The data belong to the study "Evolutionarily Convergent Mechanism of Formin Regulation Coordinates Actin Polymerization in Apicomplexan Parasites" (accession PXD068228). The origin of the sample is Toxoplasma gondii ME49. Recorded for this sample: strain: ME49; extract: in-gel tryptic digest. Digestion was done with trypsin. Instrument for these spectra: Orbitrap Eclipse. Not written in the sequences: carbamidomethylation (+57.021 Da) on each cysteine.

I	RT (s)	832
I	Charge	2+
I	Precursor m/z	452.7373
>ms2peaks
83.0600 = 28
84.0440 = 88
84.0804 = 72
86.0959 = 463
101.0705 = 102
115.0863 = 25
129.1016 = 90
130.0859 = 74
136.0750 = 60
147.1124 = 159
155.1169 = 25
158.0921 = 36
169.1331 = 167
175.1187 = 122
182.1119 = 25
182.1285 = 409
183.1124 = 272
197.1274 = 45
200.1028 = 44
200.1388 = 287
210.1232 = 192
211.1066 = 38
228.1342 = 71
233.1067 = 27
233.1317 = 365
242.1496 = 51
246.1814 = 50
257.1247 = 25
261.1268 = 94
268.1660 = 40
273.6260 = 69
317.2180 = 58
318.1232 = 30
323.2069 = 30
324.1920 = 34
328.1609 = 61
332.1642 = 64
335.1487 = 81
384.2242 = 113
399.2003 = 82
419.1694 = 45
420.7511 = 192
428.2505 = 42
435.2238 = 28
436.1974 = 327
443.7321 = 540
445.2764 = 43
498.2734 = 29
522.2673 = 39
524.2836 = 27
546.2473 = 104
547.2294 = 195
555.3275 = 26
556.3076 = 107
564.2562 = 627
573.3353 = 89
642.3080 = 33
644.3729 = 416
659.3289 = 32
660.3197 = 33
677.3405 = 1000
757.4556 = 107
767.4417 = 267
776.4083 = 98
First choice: QVIQTCR
ID confidence: 99%
Alternatives: none found
Modifications: only the fixed ones | Molecular formula: C36H65N13O12S | Monoisotopic mass: 903.4596 Da | Precursor mass error: +0.5 ppm | Matched intensity: 54% | Cleavages seen: 6 of 6 | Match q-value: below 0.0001 | Species: Toxoplasma gondii
Peaks accounted for:
  175.1187 y1 +R
  335.1487 y2 +C
  436.1974 y3 +T
  564.2562 y4 +Q
  677.3405 y5 +I
  776.4083 y6 +V
  228.1342 b2 +QV
  158.0921 y1-17
  318.1232 y2-17
  419.1694 y3-17
  546.2473 y4-18
  547.2294 y4-17
  273.6260 y4-18^2
  659.3289 y5-18
  660.3197 y5-17
  210.1232 b2-18
  211.1066 b2-17
  323.2069 b3-18
  324.1920 b3-17
  101.0705 a1
  200.1388 a2
  443.7321 precursor-18^2
  242.1496 int(IQ)
  84.0440 immonium Q-17
  86.0959 immonium L/I